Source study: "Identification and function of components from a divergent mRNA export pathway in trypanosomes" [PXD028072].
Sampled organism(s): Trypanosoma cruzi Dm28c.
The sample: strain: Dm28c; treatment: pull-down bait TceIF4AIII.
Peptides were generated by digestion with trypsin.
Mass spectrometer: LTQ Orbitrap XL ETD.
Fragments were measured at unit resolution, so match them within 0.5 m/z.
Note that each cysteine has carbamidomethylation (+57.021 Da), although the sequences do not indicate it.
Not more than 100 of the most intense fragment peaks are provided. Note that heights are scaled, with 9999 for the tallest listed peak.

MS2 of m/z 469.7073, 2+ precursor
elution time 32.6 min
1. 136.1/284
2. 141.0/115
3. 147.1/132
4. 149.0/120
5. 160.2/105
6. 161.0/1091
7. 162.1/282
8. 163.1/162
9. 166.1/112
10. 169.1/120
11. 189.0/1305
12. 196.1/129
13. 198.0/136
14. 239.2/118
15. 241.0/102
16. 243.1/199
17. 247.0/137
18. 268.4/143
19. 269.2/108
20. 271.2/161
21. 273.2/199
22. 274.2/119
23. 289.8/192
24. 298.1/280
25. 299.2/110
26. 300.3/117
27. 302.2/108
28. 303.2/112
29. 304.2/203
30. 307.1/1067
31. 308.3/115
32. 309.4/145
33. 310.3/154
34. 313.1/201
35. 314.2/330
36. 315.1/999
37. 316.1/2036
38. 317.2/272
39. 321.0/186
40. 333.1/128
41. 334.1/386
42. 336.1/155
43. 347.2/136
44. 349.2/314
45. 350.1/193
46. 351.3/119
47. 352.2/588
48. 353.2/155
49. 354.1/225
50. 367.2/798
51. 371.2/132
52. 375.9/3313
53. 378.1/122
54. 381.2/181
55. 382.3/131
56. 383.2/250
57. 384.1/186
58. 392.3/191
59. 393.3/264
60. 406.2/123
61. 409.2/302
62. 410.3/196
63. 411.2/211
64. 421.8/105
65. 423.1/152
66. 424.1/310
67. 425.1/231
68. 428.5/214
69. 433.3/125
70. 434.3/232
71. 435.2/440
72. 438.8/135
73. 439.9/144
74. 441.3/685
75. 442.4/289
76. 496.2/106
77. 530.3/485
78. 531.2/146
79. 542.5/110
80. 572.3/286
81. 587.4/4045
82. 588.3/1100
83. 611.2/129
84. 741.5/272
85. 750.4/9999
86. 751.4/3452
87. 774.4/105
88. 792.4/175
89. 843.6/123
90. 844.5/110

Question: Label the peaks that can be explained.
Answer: 367.2 -> y3; 530.3 -> y4; 587.4 -> y5; 750.4 -> y6; 375.9 -> y6^2; 441.3 -> y7^2; 189.0 -> b2; 352.2 -> b3; 409.2 -> b4; 572.3 -> b5; 349.2 -> y3-H2O; 334.1 -> b3-H2O; 161.0 -> a2; 136.1 -> immonium Y; 353.2 -> b3 iso1; 531.2 -> y4 iso1; 588.3 -> y5 iso1; 751.4 -> y6 iso1

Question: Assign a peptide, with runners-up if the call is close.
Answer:
1. GMYGYGYK (0.99)